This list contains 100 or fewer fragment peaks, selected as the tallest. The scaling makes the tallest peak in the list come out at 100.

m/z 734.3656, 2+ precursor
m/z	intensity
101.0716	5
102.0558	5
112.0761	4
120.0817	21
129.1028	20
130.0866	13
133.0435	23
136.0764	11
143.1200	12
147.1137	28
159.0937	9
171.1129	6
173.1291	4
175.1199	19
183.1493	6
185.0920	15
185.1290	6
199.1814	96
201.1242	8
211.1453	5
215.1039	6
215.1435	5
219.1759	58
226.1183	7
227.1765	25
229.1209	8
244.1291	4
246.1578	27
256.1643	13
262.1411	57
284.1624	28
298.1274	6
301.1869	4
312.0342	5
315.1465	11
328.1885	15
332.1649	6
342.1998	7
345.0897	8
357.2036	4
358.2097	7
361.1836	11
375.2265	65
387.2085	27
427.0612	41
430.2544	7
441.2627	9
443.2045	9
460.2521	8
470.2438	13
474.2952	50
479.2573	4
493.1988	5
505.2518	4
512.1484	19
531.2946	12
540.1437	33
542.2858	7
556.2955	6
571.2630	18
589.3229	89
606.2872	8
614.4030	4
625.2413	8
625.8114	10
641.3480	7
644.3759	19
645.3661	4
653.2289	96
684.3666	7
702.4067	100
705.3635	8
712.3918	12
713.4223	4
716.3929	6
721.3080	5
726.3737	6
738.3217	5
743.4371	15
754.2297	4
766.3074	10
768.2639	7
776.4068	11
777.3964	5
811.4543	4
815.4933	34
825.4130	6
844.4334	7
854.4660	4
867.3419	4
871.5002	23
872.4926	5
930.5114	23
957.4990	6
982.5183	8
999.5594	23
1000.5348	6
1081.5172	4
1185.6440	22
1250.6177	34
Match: LIC[Carbamidomethyl]C[Trioxidation]DILDVLDK - fairly high
Chemical formula: C61H106N14O23S2
Explained intensity: 53%
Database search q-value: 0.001
Protein match: 14-3-3 protein epsilon (YWHAE, P62258)
Location: 95-106
Species: Homo sapiens
Neutral mass: 1466.717 Da
Explained peaks: y1 = 147.1137, y2 = 262.1411, y3 = 375.2265, y4 = 474.2952, y5 = 589.3229, y6 = 702.4067, y7 = 815.4933, y8 = 930.5114, y9 = 1081.5172, b2 = 227.1765, b3 = 387.2085, b5 = 653.2289, y1-H2O = 129.1028, y1-NH3 = 130.0866, y2-H2O = 244.1291, a2 = 199.1814, int DI-CO = 201.1242, int DV = 215.1039, int DI = 229.1209, int C[Carbamidomethyl]C[Trioxidation] = 312.0342, int LDV = 328.1885, int C[Carbamidomethyl]C[Trioxidation]D = 427.0612, int C[Trioxidation]DIL = 493.1988, int IC[Carbamidomethyl]C[Trioxidation]D = 540.1437, C(cam) immonium = 133.0435

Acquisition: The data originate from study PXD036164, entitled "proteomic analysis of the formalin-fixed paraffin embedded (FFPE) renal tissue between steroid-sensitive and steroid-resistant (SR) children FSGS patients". The specimen is from Homo sapiens. Recorded for this sample: material: kidney biopsy, formalin-fixed paraffin-embedded; clinical group: focal segmental glomerulosclerosis (children). Enzyme used for proteolysis: trypsin. The instrument in this experiment was Q Exactive HF; ions were fragmented by HCD.